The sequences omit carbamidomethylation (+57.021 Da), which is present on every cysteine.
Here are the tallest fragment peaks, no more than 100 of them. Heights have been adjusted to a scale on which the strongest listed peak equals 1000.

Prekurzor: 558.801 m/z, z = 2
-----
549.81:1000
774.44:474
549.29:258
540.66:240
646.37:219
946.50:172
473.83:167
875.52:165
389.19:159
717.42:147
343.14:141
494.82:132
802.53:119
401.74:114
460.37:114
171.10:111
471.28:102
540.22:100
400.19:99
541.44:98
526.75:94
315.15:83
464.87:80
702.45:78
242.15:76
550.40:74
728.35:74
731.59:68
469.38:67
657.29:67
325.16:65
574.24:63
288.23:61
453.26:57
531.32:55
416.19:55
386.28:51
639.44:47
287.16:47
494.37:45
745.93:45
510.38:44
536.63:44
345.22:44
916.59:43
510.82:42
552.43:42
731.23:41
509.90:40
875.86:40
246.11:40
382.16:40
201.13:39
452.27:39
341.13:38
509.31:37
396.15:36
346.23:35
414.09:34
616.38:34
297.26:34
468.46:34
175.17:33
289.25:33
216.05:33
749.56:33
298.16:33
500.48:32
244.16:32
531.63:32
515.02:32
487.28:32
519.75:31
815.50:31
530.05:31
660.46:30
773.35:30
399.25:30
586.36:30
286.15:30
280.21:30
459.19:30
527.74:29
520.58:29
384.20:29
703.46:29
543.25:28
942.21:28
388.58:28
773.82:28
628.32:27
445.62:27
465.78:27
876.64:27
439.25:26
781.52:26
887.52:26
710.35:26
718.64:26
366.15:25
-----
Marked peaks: y(1) (175.17) | y(2) (288.23) | y(3) (389.19) | y(4) (460.37) | y(5) (531.32) | y(6) (646.37) | y(7) (717.42) | y(8) (774.44) | y(9) (875.52) | y(10) (946.50) | y(10)²⁺ (473.83) | b(2) (171.10) | b(3) (242.15) | b(4) (343.14) | b(5) (400.19) | b(6) (471.28) | b(7) (586.36) | b(8) (657.29) | b(9) (728.35) | y(6)-H2O (628.32) | b(4)-H2O (325.16) | b(5)-H2O (382.16) | b(6)-H2O (453.26) | b(9)-H2O (710.35) | precursor-H2O²⁺ (549.81)
Suggested sequence: VAATGADAATLR - 99%
Matched intensity: 50%
Bonds covered: 10 of 11
Protein: WW domain-containing protein (AB1Y20_021507, A0AB34JIV3)
Protein's organism: Prymnesium parvum
Neutral mass: 1115.587 Da

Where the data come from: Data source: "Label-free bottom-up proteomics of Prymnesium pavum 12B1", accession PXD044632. The sample derives from Prymnesium parvum. Experimental condition: strain: 12B1; material: lyophilized cell pellet; extract: tryptic peptides (urea/SDS lysate). The protein sample was treated with trypsin for digestion. Precursors were fragmented using CID; instrument: Orbitrap Fusion. Fragment m/z values are accurate only to about 0.5.